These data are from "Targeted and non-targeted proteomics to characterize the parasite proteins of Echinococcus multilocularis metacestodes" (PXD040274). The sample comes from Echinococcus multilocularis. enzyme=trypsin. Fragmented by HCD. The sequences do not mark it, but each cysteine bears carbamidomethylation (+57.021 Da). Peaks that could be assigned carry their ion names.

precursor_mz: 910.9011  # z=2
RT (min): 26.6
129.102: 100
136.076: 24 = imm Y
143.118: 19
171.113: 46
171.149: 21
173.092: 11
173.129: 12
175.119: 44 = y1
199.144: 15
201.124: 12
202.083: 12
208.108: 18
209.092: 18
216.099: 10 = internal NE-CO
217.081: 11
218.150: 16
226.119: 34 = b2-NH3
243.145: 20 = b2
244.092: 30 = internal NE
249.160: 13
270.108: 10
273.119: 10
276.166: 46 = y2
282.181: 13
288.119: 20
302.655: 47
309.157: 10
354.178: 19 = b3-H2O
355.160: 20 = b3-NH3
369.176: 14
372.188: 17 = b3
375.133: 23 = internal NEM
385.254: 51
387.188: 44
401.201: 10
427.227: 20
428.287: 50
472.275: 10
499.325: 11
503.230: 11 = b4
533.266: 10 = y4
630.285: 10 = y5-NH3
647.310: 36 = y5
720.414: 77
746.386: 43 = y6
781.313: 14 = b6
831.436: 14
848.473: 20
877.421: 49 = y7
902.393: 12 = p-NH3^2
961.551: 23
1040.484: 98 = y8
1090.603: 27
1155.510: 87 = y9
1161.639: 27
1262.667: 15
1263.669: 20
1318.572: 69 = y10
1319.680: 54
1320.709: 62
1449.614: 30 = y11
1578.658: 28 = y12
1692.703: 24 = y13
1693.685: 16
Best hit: KNEMYDYMVNQETR
Chance of being right: 99%
Molecular formula: C76H117N21O27S2
Monoisotopic mass: 1819.7869 Da
Error: +0.4 ppm
Intensity explained: 45%
Precursor neutral mass: 1819.788 Da
Likely also present: VATDIGTAELQPTHPIR/2 at m/z 909.99, with b2 171.113, y3 385.254, b4 387.188, y6 720.414, y7 848.473, y9 1090.603, y10 1161.639